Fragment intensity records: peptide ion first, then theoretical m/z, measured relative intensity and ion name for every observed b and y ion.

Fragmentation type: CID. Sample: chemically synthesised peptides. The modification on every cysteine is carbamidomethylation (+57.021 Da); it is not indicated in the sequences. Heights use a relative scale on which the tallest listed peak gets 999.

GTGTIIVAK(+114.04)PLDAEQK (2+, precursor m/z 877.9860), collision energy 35
    275.1714 [10] "y2+"
    404.2140 [10] "y3+"
    430.2296 [20] "b5+"
    475.2511 [90] "y4+"
    521.7800 [10] "y8++"
    543.3137 [30] "b6+"
    557.2986 [10] "y9++"
    590.2780 [50] "y5+"
    606.8328 [90] "y10++"
    642.3821 [40] "b7+"
    663.3748 [30] "y11++"
    703.3621 [20] "y6+"
    713.4192 [50] "b8+"
    719.9169 [30] "y12++"
    770.4407 [10] "y13++"
    798.9514 [30] "y14++"
    800.4149 [999] "y7+"
    804.9332 [20] "b15++"
    849.4753 [20] "y15++"
    955.5571 [509] "b9+"
    1042.5527 [420] "y8+"
    1113.5898 [559] "y9+"
    1165.6940 [30] "b11+"
    1212.6583 [450] "y10+"
    1280.7208 [60] "b12+"
    1325.7423 [250] "y11+"
    1351.7579 [20] "b13+"
    1438.8264 [20] "y12+"
    1480.8005 [40] "b14+"
    1608.8591 [10] "b15+"

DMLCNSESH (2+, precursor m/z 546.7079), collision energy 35
    156.0768 [30] "y1+"
    230.0953 [20] "y4++"
    243.1088 [80] "y2+"
    247.0747 [430] "b2+"
    360.1588 [240] "b3+"
    367.1321 [40] "y6++"
    372.1514 [90] "y3+"
    423.6742 [829] "y7++"
    459.1834 [180] "y4+"
    489.1944 [340] "y8++"
    520.1894 [440] "b4+"
    573.2263 [380] "y5+"
    634.2324 [100] "b5+"
    721.2643 [70] "b6+"
    733.2570 [999] "y6+"
    846.3411 [639] "y7+"
    850.3069 [40] "b7+"
    937.3390 [50] "b8+"

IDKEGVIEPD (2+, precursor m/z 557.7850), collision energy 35
    229.1183 [30] "b2+"
    231.0975 [559] "y2+"
    357.2133 [20] "b3+"
    360.1401 [150] "y3+"
    442.7398 [30] "b8++"
    443.7295 [40] "y8++"
    473.2242 [80] "y4+"
    486.2558 [50] "b4+"
    491.2662 [110] "b9++"
    501.2429 [70] "y9++"
    543.2773 [70] "b5+"
    629.3141 [30] "y6+"
    642.3457 [180] "b6+"
    755.4298 [519] "b7+"
    758.3567 [60] "y7+"
    884.4724 [999] "b8+"
    886.4517 [170] "y8+"
    1001.4786 [30] "y9+"

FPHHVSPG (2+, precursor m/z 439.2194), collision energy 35
    173.0921 [999] "y2+"
    245.1284 [90] "b2+"
    248.6293 [40] "y5++"
    260.1241 [370] "y3+"
    317.1588 [240] "y6++"
    353.1770 [120] "b6++"
    359.1925 [30] "y4+"
    365.6852 [220] "y7++"
    382.1874 [150] "b3+"
    401.7034 [170] "b7++"
    496.2514 [50] "y5+"
    519.2463 [120] "b4+"
    618.3147 [320] "b5+"
    633.3104 [160] "y6+"
    705.3467 [969] "b6+"
    730.3631 [170] "y7+"

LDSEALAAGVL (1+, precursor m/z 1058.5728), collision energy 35
    543.3501 [20] "y6+"
    629.3141 [30] "b6+"
    700.3512 [70] "b7+"
    743.4298 [30] "y8+"
    771.3883 [140] "b8+"
    828.4098 [170] "b9+"
    927.4782 [999] "b10+"